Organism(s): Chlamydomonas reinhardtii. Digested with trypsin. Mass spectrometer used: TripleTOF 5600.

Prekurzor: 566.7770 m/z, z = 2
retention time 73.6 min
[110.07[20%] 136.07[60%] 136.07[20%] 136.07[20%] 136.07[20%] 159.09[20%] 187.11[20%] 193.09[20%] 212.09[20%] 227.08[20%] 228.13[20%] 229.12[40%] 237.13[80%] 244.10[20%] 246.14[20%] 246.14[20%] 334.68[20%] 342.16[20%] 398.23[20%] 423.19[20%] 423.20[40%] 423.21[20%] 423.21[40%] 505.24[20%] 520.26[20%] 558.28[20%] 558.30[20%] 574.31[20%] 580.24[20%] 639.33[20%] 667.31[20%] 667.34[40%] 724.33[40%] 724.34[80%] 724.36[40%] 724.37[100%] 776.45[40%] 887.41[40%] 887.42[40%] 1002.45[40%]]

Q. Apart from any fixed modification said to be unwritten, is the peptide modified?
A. No modifications to list.

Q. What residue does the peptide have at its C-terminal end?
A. L/I (leucine or isoleucine).

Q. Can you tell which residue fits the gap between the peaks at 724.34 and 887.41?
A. Delta = 163.07; match: tyrosine (Y) (residue mass 163.06).

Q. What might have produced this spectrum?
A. HVADPFGYNL - confident, 99%

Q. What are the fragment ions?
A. 110.07 imm. H; 136.07 imm. Y; 229.12 y2-NH3; 237.13 b2; 246.14 y2; 423.20 b4; 520.26 b5; 639.33 a6; 667.31 b6; 724.34 b7; 887.41 b8

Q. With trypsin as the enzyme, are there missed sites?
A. None present.

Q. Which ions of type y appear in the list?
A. y2.

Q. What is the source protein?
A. Chlorophyll a-b binding protein, chloroplastic (lhcb5, Q9FEK6), residues 267 to 276.

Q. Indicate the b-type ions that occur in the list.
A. b2, b4, b5, b6, b7 and b8.